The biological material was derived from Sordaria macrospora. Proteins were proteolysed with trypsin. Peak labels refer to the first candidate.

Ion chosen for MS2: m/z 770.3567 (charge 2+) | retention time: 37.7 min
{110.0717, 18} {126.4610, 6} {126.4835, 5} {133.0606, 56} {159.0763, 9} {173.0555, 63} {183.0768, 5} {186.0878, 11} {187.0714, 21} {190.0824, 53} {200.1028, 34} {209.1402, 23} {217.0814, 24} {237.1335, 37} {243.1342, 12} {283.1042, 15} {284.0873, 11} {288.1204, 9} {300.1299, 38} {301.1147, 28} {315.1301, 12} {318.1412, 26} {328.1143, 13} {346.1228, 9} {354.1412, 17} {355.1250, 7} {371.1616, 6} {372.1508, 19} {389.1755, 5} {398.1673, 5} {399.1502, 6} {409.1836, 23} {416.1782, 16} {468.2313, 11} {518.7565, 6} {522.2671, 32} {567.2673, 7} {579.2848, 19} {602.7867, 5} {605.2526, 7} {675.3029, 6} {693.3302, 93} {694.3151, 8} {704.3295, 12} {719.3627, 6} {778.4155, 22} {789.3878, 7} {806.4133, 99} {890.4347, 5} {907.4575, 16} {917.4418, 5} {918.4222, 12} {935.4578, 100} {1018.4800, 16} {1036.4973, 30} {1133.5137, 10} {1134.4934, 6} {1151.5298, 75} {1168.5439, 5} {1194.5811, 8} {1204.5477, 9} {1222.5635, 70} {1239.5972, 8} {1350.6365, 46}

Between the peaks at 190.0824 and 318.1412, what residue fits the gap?
It works out to 128.0588, which fits glutamine (Q) (residue mass 128.0586).

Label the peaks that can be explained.
133.06 = y(1) +N, 190.08 = y(2) +G, 318.14 = y(3) +Q, 389.18 = y(4) +A, 605.25 = y(6) +TD, 237.13 = b(2) +HV, 409.18 = b(4) +GD, 522.27 = b(5) +L, 579.28 = b(6) +G, 693.33 = b(7) +N, 806.41 = b(8) +L, 935.46 = b(9) +E, 468.23 = b(9)^2, 1036.50 = b(10) +T, 518.76 = b(10)^2, 1151.53 = b(11) +D, 1222.56 = b(12) +A, 1350.64 = b(13) +Q, 704.33 = b(14)^2 +G, 173.06 = y(2)-NH3, 300.13 = y(3)-H2O, 301.11 = y(3)-NH3, 372.15 = y(4)-NH3, 789.39 = b(8)-NH3, 917.44 = b(9)-H2O, 918.42 = b(9)-NH3, 1018.48 = b(10)-H2O, 1133.51 = b(11)-H2O, 1134.49 = b(11)-NH3, 567.27 = b(11)-H2O^2, 1204.55 = b(12)-H2O, 602.79 = b(12)-H2O^2, 209.14 = a(2), 778.42 = a(8), 907.46 = a(9), 1194.58 = a(12), 159.08 = internal DA-CO, 186.09 = internal QG, 187.07 = internal DA, 200.10 = internal AQ, 217.08 = internal TD, 243.13 = internal LE, 288.12 = internal TDA, 315.13 = internal DAQ, 328.11 = internal ETD-H2O, 346.12 = internal ETD, 416.18 = internal TDAQ, 110.07 = imm. H

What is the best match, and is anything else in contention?
HVGDLGNLETDAQGN, probability 0.99

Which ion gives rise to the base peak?
m/z 935.4578 is due to b(9), that is, the first 9 residues (HVGDLGNLE), charge 1+.